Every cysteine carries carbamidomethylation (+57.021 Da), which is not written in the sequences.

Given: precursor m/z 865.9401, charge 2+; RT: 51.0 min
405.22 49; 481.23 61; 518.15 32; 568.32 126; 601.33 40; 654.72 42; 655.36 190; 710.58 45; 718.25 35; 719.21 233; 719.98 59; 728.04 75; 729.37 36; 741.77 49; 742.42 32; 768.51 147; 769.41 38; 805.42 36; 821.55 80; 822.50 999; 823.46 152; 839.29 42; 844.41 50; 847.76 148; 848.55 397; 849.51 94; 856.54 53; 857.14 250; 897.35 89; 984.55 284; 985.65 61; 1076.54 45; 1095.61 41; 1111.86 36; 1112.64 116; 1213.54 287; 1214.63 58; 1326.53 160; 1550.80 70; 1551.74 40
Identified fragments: 481.23 y3 | 568.32 y4 | 655.36 y5 | 768.51 y6 | 897.35 y7 | 984.55 y8 | 1112.64 y9 | 1213.54 y10 | 1326.53 y11 | 728.04 y12++ | 405.22 b3 | 518.15 b4 | 1076.54 b9 | 1095.61 y9-NH3 | 601.33 b5-H2O | 729.37 b6-H2O | 719.21 y12-H2O++ or a6 | 857.14 precursor-H2O++ | 769.41 y6 isotope | 985.65 y8 isotope | 1214.63 y10 isotope
Call: YLQLTQSELSSYHR[Label:13C(6)] (near certain)
Formula: C70[13C]6H117N21O25
Calculated monoisotopic mass: 1729.8731 Da
Bond coverage: 10 of 13
Protein's organism: Mus musculus
Precursor neutral mass: 1729.866 Da

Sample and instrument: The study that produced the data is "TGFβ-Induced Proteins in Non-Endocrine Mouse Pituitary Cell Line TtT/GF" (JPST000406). Material from Mus musculus was analysed. Sample conditions: strain: TtT/GF; material: cultured cells; silac mix: vehicle (light) and TGFβ (heavy); fraction: fraction 15. Protease used: trypsin. Acquisition instrument: LTQ Orbitrap. Fragments were measured at unit resolution, so match them within 0.5 m/z.